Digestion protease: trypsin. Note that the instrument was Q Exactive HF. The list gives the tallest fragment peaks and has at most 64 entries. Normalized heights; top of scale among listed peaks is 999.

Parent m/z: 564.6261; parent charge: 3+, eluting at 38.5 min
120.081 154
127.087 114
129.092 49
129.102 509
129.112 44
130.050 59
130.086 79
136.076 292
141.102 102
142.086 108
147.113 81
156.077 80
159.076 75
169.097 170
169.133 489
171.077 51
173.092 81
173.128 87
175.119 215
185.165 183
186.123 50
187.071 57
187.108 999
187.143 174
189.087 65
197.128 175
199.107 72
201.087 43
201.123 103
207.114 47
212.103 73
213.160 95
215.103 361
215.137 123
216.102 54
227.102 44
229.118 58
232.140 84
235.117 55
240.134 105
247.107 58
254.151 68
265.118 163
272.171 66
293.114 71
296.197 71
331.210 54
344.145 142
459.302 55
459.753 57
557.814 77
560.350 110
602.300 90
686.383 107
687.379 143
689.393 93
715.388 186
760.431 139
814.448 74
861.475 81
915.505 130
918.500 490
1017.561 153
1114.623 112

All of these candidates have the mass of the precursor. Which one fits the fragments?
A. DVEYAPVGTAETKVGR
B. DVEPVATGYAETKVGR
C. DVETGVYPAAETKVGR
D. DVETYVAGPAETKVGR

A

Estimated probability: 0.99
Peak labels:
m/z 175.12: y(1)
m/z 232.14: y(2)
m/z 331.21: y(3)
m/z 459.30: y(4)
m/z 560.35: y(5)
m/z 689.39: y(6)
m/z 760.43: y(7)
m/z 861.48: y(8)
m/z 918.50: y(9)
m/z 459.75: y(9)^2
m/z 1017.56: y(10)
m/z 1114.62: y(11)
m/z 557.81: y(11)^2
m/z 215.10: b(2)
m/z 344.15: b(3)
m/z 187.11: a(2)
m/z 141.10: int(AP-28)
m/z 159.08: int(GT)
m/z 169.10: int(AP)
m/z 169.13: int(PV-28)
m/z 173.09: int(TA)
m/z 197.13: int(PV)
m/z 201.09: int(AE)
m/z 201.12: int(VE-28)
m/z 229.12: int(VE)
m/z 254.15: int(PVG)
m/z 265.12: int(EY-28)
m/z 293.11: int(EY)
m/z 129.11: immonium R
m/z 136.08: immonium Y